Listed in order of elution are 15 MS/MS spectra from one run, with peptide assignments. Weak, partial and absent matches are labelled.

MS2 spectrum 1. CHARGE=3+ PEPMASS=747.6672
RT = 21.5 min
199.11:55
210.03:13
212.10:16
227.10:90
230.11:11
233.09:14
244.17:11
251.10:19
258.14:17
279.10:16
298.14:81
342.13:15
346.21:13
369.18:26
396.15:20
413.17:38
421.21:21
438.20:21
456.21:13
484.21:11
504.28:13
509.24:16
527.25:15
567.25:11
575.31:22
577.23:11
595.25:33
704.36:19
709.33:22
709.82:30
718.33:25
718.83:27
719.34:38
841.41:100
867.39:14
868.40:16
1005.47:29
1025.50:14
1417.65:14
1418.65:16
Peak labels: 484.21 b5-H2O | 867.39 y7 | 868.40 y7 13C
Plausible peptides:
1. ESSPTSPVAETEGTIM[Oxidation]EESSR as its M+1 isotope	25%
2. WIM[Oxidation]EKTAEHFQ[Deamidated]EAMEESK	25%
3. other	50%

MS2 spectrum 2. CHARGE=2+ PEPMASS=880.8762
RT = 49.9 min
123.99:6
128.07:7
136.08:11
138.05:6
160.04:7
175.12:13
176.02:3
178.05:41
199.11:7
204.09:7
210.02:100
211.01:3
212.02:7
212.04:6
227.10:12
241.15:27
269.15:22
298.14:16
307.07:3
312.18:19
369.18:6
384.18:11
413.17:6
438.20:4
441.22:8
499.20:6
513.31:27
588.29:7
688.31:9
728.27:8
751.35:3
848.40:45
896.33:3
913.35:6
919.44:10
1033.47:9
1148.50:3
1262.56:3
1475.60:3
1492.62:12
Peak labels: 136.08 imm. Y | 175.12 y1 | 241.15 a2 | 269.15 b2 | 312.18 y2 | 384.18 b3 | 441.22 y3 | 499.20 b4 | 588.29 y4 | 728.27 b6 | 751.35 y5 | 848.40 y6 | 896.33 b8-NH3 | 913.35 b8 | 919.44 y7 | 1033.47 y8 | 1148.50 y9 | 1262.56 y10 | 1475.60 y12-NH3 | 1492.62 y12
Plausible peptides:
1. [Delta:H(2)C(2)]-IEDDNDNAPYFEHR	80%
2. other	20%

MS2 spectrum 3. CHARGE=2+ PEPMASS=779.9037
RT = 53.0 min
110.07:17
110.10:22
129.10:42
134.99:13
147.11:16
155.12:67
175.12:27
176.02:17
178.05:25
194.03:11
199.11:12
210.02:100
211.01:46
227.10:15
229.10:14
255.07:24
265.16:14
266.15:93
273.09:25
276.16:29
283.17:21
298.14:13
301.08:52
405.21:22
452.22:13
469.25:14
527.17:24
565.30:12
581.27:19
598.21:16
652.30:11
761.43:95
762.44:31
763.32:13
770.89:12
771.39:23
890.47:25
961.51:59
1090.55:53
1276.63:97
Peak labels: 175.12 y1 | 199.11 int(EP-CO) | 227.10 int(EP) | 265.16 b2-H2O | 266.15 b2-NH3 | 283.17 b2 | 298.14 int(AEP) | 452.22 b3-NH3 | 469.25 b3 | 565.30 y4 | 581.27 b4-NH3 | 652.30 b5-NH3 | 761.43 y6 | 771.39 precursor-NH3^2 | 890.47 y7 | 961.51 y8 | 1090.55 y9 | 1276.63 y10
Plausible peptides:
1. [Delta:H(2)C(2)]-QKWEAEPVYVQR	60%
2. other	40%

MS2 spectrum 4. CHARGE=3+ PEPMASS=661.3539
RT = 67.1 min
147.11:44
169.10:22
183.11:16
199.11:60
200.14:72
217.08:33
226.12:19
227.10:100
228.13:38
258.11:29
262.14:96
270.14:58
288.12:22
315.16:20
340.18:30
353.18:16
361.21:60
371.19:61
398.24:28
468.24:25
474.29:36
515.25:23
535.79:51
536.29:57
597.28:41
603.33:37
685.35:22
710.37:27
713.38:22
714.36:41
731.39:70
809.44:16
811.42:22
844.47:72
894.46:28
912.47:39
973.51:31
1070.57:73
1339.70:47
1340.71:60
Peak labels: 147.11 y1 | 169.10 int(PA) | 199.11 int(TP) | 200.14 a3 | 217.08 int(SE) | 227.10 int(PE) | 228.13 b3 | 258.11 int(QE) | 262.14 y2 | 270.14 int(PAT) | 288.12 int(SEA) | 315.16 b4 | 340.18 int(PEI) | 353.18 int(EIQ-H2O) | 361.21 y3 | 371.19 int(EIQ) | 468.24 int(PEIQ) | 474.29 y4 | 515.25 b6 | 535.79 y9^2 | 536.29 y9^2 13C | 597.28 int(PEIQE) | 603.33 y5 | 710.37 int(PEIQEI) | 713.38 y6-H2O | 714.36 y6-NH3 | 731.39 y6 | 811.42 b9 | 844.47 y7 | 894.46 b10-H2O | 912.47 b10 | 973.51 y8 | 1070.57 y9 | 1339.70 y12 | 1340.71 y12 13C
Plausible peptides:
1. GGLSEAKPATPEIQEIVDK	99%

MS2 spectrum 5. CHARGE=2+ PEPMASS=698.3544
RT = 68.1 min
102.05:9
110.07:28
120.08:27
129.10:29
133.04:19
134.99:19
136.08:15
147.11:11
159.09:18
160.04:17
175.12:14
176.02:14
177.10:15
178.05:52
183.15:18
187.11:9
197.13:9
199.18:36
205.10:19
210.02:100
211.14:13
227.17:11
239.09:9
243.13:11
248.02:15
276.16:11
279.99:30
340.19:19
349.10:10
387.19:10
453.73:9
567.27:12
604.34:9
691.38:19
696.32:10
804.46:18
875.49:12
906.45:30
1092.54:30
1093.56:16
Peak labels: 120.08 imm. F | 133.04 imm. C(cam) | 175.12 y1 | 177.10 a2 | 205.10 b2 | 604.34 y5 | 691.38 y6 | 804.46 y7 | 875.49 y8 | 1092.54 y10
Plausible peptides:
1. GFVGC[Carbamidomethyl]ALSSTIQR	99%

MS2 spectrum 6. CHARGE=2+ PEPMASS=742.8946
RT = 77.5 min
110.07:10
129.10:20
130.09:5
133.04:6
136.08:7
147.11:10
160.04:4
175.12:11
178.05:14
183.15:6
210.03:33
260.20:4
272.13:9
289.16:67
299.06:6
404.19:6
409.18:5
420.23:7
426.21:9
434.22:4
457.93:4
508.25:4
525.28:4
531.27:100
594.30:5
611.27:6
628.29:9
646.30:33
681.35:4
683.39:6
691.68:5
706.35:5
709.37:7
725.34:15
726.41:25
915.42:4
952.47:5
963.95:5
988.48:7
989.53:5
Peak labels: 110.07 imm. H | 129.10 a2 | 130.09 y1-NH3 | 133.04 imm. C(cam) | 147.11 y1 | 260.20 y2 | 420.23 y3 | 706.35 b7-H2O | 952.47 b9 | 989.53 y8
Plausible peptides:
1. VGTTHDLLDIC[Carbamidomethyl]LK	90%

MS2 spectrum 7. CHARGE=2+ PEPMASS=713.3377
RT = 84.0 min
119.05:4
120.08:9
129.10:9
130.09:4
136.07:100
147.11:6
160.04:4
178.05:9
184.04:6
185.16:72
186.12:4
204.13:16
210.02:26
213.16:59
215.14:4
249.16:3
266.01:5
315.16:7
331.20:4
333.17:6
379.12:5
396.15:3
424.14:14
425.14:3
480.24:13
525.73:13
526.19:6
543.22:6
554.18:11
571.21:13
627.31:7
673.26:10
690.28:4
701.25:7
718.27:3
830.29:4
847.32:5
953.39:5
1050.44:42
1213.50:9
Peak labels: 120.08 imm. F | 129.10 y1-H2O | 130.09 y1-NH3 | 136.07 imm. Y | 147.11 y1 | 185.16 a2 | 186.12 y2-H2O | 204.13 y2 | 213.16 b2 | 315.16 y3-H2O | 333.17 y3 | 424.14 int(PN[Ammonia-loss]DN) | 480.24 y4 | 525.73 y9^2 | 571.21 int(PN[Ammonia-loss]DNF) | 627.31 y5 | 953.39 y8 | 1050.44 y9 | 1213.50 y10
Plausible peptides:
1. VLYPN[Ammonia-loss]DNFFEGK	35%
2. VLYPNDN[Ammonia-loss]FFEGK	35%
3. other	30%

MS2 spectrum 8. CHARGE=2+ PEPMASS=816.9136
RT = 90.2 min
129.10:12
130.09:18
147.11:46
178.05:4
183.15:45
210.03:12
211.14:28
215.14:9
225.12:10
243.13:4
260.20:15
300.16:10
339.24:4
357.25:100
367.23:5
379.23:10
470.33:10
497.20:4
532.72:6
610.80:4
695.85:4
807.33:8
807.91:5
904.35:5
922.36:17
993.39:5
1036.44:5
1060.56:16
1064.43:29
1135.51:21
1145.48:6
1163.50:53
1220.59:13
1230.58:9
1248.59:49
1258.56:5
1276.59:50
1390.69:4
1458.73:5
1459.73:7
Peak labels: 129.10 y1-H2O | 130.09 y1-NH3 | 147.11 y1 | 183.15 int(IP-CO) | 211.14 int(IP) | 215.14 a2 | 225.12 b2-H2O | 243.13 b2 | 260.20 y2 | 300.16 b3 | 339.24 y3-H2O | 357.25 y3 | 470.33 y4 | 610.80 y11^2 | 695.85 y13^2 | 807.33 b7 | 807.91 precursor-H2O^2 | 904.35 b8-H2O | 922.36 b8 | 993.39 b9 | 1036.44 a10 | 1060.56 y10 | 1064.43 b10 | 1135.51 a11 | 1145.48 b11-H2O | 1163.50 b11 | 1220.59 y11 | 1248.59 a12 | 1276.59 b12 | 1390.69 y13
Plausible peptides:
1. ELGIC[Carbamidomethyl]PDDAAVIPIK, carrying a sodium ion in place of a proton (+21.982 Da) at an undetermined site	90%

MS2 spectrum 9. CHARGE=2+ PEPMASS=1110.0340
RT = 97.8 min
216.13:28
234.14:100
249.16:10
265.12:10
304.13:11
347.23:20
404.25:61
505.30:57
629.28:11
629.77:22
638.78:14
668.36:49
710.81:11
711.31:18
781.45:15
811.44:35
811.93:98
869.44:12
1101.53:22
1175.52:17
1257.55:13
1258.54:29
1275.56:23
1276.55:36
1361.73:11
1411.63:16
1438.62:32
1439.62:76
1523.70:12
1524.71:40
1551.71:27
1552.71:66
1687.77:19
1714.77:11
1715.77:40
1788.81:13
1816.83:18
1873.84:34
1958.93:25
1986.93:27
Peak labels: 216.13 y2-H2O | 234.14 y2 | 347.23 y3 | 1101.53 b9 | 1411.63 b11 | 1687.77 b13
Plausible peptides:
1. LVEGM[Oxidation]DFHRFYFENALSK	75%
2. other	25%

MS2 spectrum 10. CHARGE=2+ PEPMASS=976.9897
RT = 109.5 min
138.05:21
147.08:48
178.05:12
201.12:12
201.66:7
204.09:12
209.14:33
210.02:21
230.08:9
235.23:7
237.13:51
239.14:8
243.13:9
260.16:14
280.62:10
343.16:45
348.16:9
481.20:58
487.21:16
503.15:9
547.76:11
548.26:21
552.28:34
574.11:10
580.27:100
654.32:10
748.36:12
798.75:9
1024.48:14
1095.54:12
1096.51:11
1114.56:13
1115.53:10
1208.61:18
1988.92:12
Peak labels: 147.08 y1 | 201.12 int(SL) | 209.14 a2 | 230.08 int(ND) | 237.13 b2 | 243.13 y2-NH3 | 260.16 y2 | 343.16 int(LND) | 348.16 b3-H2O | 481.20 b4 | 547.76 b10^2 | 552.28 a5 | 580.27 b5 | 748.36 b7
Plausible peptides:
1. HVEDVPAFQALGSLNDLQ	90%

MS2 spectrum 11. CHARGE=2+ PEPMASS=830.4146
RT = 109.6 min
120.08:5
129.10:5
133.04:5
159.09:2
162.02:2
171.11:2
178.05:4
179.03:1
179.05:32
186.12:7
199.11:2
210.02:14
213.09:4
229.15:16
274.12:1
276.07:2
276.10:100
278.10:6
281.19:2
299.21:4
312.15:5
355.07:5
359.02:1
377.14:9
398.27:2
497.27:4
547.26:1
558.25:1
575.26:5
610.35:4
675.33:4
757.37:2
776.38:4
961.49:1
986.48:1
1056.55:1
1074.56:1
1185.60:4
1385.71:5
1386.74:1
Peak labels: 120.08 imm. F | 133.04 imm. C(cam) | 159.09 imm. W | 171.11 int(TP-CO) | 179.05 y1 | 186.12 b2 | 199.11 int(TP) | 213.09 int(PD) | 276.10 y2 | 281.19 b3-H2O | 299.21 b3 | 312.15 int(PDV) | 377.14 y3 | 575.26 int(PGFSW) | 610.35 b6
Plausible peptides:
1. GKIPDVPGFSWVTPC[Carbamidomethyl]	80%
2. other	20%

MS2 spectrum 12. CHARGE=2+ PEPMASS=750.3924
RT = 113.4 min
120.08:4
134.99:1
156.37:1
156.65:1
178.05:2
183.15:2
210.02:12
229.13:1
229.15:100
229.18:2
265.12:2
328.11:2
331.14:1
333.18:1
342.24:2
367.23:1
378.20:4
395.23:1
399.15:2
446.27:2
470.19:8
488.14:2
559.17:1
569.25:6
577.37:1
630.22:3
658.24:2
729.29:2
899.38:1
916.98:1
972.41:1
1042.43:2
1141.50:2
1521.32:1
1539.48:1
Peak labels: 229.15 y2 | 342.24 y3 | 1141.50 b11-NH3
Plausible peptides:
1. TIQGTDTPC[Carbamidomethyl]IAIIP	35%
2. other	65%

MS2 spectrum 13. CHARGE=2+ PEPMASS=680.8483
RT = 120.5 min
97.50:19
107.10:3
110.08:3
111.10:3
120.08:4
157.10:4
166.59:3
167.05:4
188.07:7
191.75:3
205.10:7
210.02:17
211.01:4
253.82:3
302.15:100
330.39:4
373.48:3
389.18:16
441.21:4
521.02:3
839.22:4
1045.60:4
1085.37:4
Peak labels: 120.08 imm. F | 205.10 y1 | 302.15 y2 | 389.18 y3
Plausible peptides:
1. ASPTQNLFLSPW	60%
2. other	40%

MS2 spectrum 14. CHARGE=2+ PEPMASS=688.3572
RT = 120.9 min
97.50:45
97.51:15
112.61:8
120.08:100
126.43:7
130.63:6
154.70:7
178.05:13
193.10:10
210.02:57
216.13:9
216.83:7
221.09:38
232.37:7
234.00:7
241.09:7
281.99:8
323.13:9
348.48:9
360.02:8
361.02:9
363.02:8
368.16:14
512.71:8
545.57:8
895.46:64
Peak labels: 120.08 imm. F | 193.10 a2 | 221.09 b2 | 368.16 b3 | 895.46 y7
Plausible peptides:
1. GYFLPAEFLYR	45%
2. other	55%

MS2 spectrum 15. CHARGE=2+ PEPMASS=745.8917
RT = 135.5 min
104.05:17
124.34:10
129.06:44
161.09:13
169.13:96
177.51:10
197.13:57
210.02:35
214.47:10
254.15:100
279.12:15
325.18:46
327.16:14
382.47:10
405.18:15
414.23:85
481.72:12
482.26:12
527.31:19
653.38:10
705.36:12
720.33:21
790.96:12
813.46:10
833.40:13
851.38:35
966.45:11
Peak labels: 104.05 imm. M | 161.09 y2 | 254.15 int(PVG) | 325.18 int(PVGA) | 405.18 int(QEF) | 414.23 y5 | 527.31 y6 | 720.33 b6 | 851.38 b7
Plausible peptides:
1. LAMQEFMILPVGAA	90%

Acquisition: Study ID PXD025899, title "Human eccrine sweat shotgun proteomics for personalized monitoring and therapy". The sample was sourced from Homo sapiens. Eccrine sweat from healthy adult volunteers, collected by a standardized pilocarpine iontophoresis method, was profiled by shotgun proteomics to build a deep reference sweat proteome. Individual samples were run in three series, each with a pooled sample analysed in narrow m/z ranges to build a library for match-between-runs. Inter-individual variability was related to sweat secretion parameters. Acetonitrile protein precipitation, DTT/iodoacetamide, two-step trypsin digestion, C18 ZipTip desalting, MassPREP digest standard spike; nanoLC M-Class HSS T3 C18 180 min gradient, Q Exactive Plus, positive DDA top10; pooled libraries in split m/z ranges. The sample: run type: pooled QC. Enzyme: trypsin. MS instrument: Q Exactive Plus | fragmentation: HCD.